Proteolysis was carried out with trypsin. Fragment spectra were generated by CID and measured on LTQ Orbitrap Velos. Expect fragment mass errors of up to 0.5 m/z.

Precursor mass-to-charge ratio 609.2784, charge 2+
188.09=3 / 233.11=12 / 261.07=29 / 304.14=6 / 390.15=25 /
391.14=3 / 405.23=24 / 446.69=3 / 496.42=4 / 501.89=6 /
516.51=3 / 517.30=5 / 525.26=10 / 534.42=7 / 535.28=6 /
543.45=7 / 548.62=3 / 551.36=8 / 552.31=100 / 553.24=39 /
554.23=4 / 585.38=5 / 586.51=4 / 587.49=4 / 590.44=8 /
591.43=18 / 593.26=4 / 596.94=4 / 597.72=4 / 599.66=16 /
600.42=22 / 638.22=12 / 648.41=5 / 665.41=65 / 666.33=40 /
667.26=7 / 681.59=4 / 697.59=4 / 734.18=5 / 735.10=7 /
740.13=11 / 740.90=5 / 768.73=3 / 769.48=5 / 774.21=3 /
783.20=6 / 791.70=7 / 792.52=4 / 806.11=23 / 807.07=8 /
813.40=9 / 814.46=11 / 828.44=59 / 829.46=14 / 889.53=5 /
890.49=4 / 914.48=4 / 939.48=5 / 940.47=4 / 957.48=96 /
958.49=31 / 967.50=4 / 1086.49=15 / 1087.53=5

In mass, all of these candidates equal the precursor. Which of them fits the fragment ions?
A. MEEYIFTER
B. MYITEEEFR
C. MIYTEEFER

Candidate A. The b and y ions that match come to 13 for A, 4 for B and 6 for C.

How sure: almost certain
Fragment assignments:
y2 304.14
y3 405.23
y4 552.31
y5 665.41
y6 828.44
y7 957.48
y8 1086.49
b2 261.07
b3 390.15
b6 813.40
b7 914.48
y7-H2O 939.48
a2 233.11
a4 525.26
parent-H2O²⁺ 600.42
b3 M+1 391.14
y6 M+1 829.46
y7 M+1 958.49
y8 M+1 1087.53